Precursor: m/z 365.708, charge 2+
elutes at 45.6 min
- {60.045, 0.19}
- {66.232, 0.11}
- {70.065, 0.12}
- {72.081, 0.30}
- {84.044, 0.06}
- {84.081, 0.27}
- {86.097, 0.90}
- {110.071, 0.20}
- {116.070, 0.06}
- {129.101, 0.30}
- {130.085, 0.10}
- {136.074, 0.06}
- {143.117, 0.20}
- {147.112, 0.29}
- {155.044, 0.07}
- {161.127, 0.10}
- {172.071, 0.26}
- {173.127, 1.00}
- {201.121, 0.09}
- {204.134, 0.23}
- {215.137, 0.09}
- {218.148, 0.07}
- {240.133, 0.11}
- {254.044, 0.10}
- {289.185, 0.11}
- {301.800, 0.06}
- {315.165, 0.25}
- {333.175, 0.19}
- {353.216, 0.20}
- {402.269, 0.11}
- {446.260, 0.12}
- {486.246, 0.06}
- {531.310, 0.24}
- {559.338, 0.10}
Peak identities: 84.044 = immonium E-H2O, 84.081 = immonium K-NH3, 86.097 = immonium L/I, 129.101 = y1-H2O, 130.085 = y1-NH3, 147.112 = y1, 155.044 = b2-NH3, 172.071 = b2, 204.134 = y2, 315.165 = y3-H2O, 333.175 = y3, 446.260 = y4, 559.338 = y5
Call: GNLLEGK (99%)
PTMs: none
Share of listed intensity explained: 47%
Bond coverage: 5 of 6
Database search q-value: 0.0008
From protein: 26S proteasome regulatory subunit RPN2 (RPN2, P32565)
Residues: 377-383
Organism: Saccharomyces cerevisiae
Observed mass: 729.401 Da

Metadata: This sample is of Saccharomyces cerevisiae origin. Conditions of this sample: material: whole cell lysate, affinity pulldown eluate; medium: YPD; time: mid-exponential phase. Digestion: trypsin. Note that the instrument was Q Exactive.